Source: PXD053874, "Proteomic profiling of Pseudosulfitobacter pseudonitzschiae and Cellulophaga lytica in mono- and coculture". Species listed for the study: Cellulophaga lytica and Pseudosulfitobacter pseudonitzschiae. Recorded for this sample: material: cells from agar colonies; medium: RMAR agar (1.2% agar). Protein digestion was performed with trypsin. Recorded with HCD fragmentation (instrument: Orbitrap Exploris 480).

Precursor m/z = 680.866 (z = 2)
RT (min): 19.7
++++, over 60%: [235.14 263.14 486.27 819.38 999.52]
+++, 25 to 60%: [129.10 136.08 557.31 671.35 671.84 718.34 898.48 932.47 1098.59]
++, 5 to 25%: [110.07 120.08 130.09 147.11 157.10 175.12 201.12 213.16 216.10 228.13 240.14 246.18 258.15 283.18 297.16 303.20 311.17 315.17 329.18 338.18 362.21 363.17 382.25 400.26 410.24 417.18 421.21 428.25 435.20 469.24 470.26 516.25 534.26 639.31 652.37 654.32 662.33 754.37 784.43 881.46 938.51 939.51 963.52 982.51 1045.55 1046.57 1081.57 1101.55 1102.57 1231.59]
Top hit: YVVTNLNAPNQK (99%)
Mods: none | Molecular formula: C60H97N17O19 | Matched intensity: 60% | Backbone bonds with an ion: 8 of 11 | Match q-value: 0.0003 | Organism: Cellulophaga lytica | Precursor neutral mass: 1359.717 Da | Termini: one end was not made by the enzyme | Order not fixed by the main ion series: Y1-V2, P9-Q11
Assignments: 129.10 -> y1-18 | 130.09 -> y1-17 | 136.08 -> imm. Y | 147.11 -> y1 | 201.12 -> internal-VT | 216.10 -> internal-TN | 228.13 -> internal-NL | 235.14 -> a2 | 258.15 -> y2-17 | 263.14 -> b2 | 297.16 -> internal-VTN-18 | 311.17 -> internal-TNL-18 | 315.17 -> internal-VTN | 329.18 -> internal-TNL | 362.21 -> b3 | 428.25 -> internal-VTNL | 469.24 -> y4-17 | 486.27 -> y4 | 557.31 -> y5 | 654.32 -> y6-17 | 671.35 -> y6 | 784.43 -> y7 | 898.48 -> y8 | 999.52 -> y9 | 1081.57 -> y10-17 | 1098.59 -> y10